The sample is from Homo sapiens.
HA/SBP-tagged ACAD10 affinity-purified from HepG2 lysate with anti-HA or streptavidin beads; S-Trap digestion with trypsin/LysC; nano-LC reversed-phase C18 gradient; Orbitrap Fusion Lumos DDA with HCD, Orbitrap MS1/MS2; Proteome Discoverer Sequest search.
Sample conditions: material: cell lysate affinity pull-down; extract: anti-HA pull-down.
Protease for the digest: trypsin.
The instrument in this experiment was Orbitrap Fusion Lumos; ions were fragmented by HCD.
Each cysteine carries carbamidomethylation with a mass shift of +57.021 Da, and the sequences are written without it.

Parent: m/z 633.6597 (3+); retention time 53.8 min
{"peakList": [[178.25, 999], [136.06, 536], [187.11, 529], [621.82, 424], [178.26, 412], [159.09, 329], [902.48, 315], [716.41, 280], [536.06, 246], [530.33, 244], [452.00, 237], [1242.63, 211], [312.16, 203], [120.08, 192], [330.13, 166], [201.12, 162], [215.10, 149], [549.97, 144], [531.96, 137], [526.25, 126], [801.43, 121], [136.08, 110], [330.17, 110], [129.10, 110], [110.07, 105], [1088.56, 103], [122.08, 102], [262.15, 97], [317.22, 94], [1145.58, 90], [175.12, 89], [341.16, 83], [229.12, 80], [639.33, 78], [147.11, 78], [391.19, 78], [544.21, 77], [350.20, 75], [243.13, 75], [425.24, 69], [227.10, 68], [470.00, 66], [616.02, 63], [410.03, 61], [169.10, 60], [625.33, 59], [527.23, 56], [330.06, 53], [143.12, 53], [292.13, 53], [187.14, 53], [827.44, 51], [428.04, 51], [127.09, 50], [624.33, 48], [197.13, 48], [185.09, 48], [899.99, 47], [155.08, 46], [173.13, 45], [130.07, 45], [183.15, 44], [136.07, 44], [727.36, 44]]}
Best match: DVDLTLPGWGEWGGVGLK
Probability: 99%
Modified residues: none
Formula: C88H131N21O26
Theoretical neutral mass: 1897.9574 Da
Explained intensity: 43%
Bond coverage: 10 of 17
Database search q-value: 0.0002
Annotation:
mz,ion
129.10,y1-H2O
147.11,y1
159.09,immonium W
187.11,a2
215.10,b2
312.16,int DLT-H2O
317.22,y3
330.13,b3
330.17,int DLT
341.16,int PGW
350.20,y7-NH3(2+)
526.25,b5-H2O
527.23,int PGWGE
530.33,y6
621.82,y12(2+)
639.33,b6-H2O
716.41,y7
827.44,y8-H2O
902.48,y9
1088.56,y10
1145.58,y11
1242.63,y12